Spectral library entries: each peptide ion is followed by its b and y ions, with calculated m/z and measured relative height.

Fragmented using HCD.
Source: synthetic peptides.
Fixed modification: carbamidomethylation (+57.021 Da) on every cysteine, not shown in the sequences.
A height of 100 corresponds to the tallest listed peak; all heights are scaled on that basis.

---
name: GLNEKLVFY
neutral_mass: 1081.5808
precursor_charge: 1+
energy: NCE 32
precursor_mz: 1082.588
x: [171.113, 285.156, 329.150, 414.198, 542.293, 655.377, 669.397, 754.446, 901.514]
ab: [9, 31, 4, 32, 23, 100, 5, 49, 10]
ann: ["b2", "b3", "y2", "b4", "b5", "b6", "y5", "b7", "b8"]

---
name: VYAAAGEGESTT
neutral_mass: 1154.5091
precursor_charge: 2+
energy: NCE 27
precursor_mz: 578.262
x: [120.066, 221.113, 263.139, 308.145, 334.176, 405.213, 476.250, 494.209, 533.272, 623.252, 662.314, 680.273, 719.336, 751.310, 822.348, 848.378, 893.385, 935.411, 1036.458]
ab: [64, 40, 100, 12, 72, 32, 26, 10, 8, 2, 20, 15, 9, 13, 6, 14, 8, 6, 3]
ann: ["y1", "y2", "b2", "y3", "b3", "b4", "b5", "y5", "b6", "y6", "b7", "y7", "b8", "y8", "y9", "b9", "y10", "b10", "b11"]

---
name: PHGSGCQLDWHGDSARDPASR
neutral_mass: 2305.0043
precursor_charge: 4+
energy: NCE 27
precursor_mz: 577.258
x: [175.119, 235.119, 362.645, 379.172, 390.187, 430.223, 430.241, 452.213, 476.701, 490.555, 516.247, 545.268, 570.936, 584.776, 624.280, 626.264, 643.287, 672.298, 677.816, 691.305, 724.283, 724.294, 735.329, 736.991, 772.406, 791.871, 855.901, 952.394, 1138.474]
ab: [5, 47, 6, 4, 17, 10, 24, 37, 10, 4, 36, 4, 14, 45, 8, 14, 13, 9, 27, 100, 12, 12, 47, 6, 4, 24, 6, 17, 4]
ann: ["y1", "b2", "b7++", "b4", "y11+++", "y8++", "y4", "y12+++", "b9++", "y13+++", "y10++", "y5", "y15+++", "y11++", "y16+++", "b17+++", "y17+++", "y18+++", "y12++", "y19+++", "b7", "b13++", "y13++", "y20+++", "y7", "y14++", "y15++", "b9", "b10"]

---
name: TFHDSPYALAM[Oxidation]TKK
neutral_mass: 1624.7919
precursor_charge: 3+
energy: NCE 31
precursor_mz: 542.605
x: [147.113, 249.123, 275.208, 294.624, 297.668, 343.151, 354.210, 376.255, 386.182, 389.728, 424.682, 460.201, 501.209, 516.743, 519.786, 523.291, 563.302, 588.241, 594.328, 620.816, 685.294, 689.345, 707.412, 778.449, 848.357, 919.394, 941.512, 1032.479, 1038.565, 1103.516, 1125.597, 1240.624]
ab: [14, 6, 9, 2, 13, 46, 26, 13, 14, 11, 11, 12, 11, 5, 14, 25, 5, 59, 100, 8, 23, 37, 67, 61, 42, 56, 7, 5, 2, 2, 5, 2]
ann: ["y1", "b2", "y2", "b5++", "y5++", "b6++", "y6++", "y3", "b3", "y7++", "b7++", "b8++", "b4", "b9++", "y9++", "y4", "y10++", "b5", "y5", "y11++", "b6", "y12++", "y6", "y7", "b7", "b8", "y8", "b9", "y9", "b10", "y10", "y11"]

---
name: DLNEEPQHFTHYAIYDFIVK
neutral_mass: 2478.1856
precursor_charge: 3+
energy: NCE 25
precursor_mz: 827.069
x: [147.113, 229.118, 246.181, 343.161, 472.204, 506.334, 601.246, 621.361, 634.837, 674.799, 756.331, 758.895, 784.424, 791.850, 897.508, 939.981, 968.545, 987.437, 1004.502, 1060.971, 1069.023, 1126.045, 1131.609]
ab: [29, 27, 14, 20, 17, 16, 12, 10, 10, 16, 21, 14, 9, 19, 12, 100, 16, 12, 22, 11, 20, 30, 14]
ann: ["y1", "b2", "y2", "b3", "b4", "y4", "b5", "y5", "y10++", "b11++", "b12++", "y12++", "y6", "b13++", "y7", "y15++", "y8", "b16++", "y16++", "b17++", "y17++", "y18++", "y9"]

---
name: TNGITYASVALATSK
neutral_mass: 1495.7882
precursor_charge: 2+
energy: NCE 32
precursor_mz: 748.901
x: [147.113, 216.098, 234.145, 273.119, 335.193, 386.203, 406.230, 424.248, 519.314, 590.351, 689.419, 776.451, 847.488, 1010.552, 1111.599, 1224.683, 1281.705]
ab: [11, 37, 20, 100, 15, 10, 21, 2, 13, 23, 10, 34, 40, 35, 85, 4, 16]
ann: ["y1", "b2", "y2", "b3", "y3", "b4", "y4", "y9++", "y5", "y6", "y7", "y8", "y9", "y10", "y11", "y12", "y13"]

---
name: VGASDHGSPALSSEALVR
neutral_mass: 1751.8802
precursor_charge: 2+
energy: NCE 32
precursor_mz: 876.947
x: [157.097, 175.119, 228.134, 274.187, 387.271, 430.193, 458.309, 540.259, 567.252, 624.274, 648.297, 662.354, 674.383, 683.815, 711.306, 719.868, 761.415, 763.384, 789.892, 798.902, 827.413, 874.499, 879.396, 945.536, 992.480, 1042.589, 1079.512, 1129.621, 1186.643, 1295.586, 1323.702, 1366.623, 1438.729, 1479.707, 1525.760, 1578.776]
ab: [4, 15, 3, 2, 3, 5, 13, 1, 24, 16, 2, 32, 7, 3, 29, 6, 19, 11, 3, 9, 16, 12, 4, 6, 6, 100, 1, 34, 80, 3, 13, 2, 3, 1, 1, 3]
ann: ["b2", "y1", "b3", "y2", "y3", "b5", "y4", "b12++", "b6", "b7", "b14++", "y13++", "y6", "b15++", "b8", "y14++", "y7", "y15++", "b17++", "y16++", "y17++", "y8", "b10", "y9", "b11", "y10", "b12", "y11", "y12", "b14", "y13", "b15", "y14", "b16", "y15", "b17"]

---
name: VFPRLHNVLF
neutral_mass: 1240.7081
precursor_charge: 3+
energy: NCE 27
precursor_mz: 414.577
x: [166.086, 247.144, 279.170, 375.724, 432.746, 482.280, 492.282, 498.293, 500.298, 538.822, 571.827, 613.382, 750.441, 864.484, 963.552]
ab: [50, 15, 6, 12, 100, 47, 1, 4, 1, 2, 1, 1, 8, 7, 2]
ann: ["y1", "b2", "y2", "b6++", "b7++", "b8++", "y4", "y8++", "b4", "b9++", "y9++", "b5", "b6", "b7", "b8"]

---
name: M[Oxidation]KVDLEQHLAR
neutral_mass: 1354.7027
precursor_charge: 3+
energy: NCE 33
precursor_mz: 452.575
x: [175.119, 246.156, 248.653, 276.138, 312.682, 359.240, 366.683, 375.206, 377.204, 430.713, 433.746, 490.233, 491.259, 496.299, 499.242, 540.793, 603.317, 604.841, 624.358, 732.360, 753.400, 860.418, 866.484, 981.511, 1080.580]
ab: [95, 52, 46, 17, 3, 99, 2, 12, 11, 2, 38, 24, 69, 100, 7, 60, 21, 14, 55, 10, 41, 8, 19, 36, 2]
ann: ["y1", "y2", "y4++", "b2", "y5++", "y3", "b6++", "b3", "y6++", "b7++", "y7++", "b4", "y8++", "y4", "b8++", "y9++", "b5", "y10++", "y5", "b6", "y6", "b7", "y7", "y8", "y9"]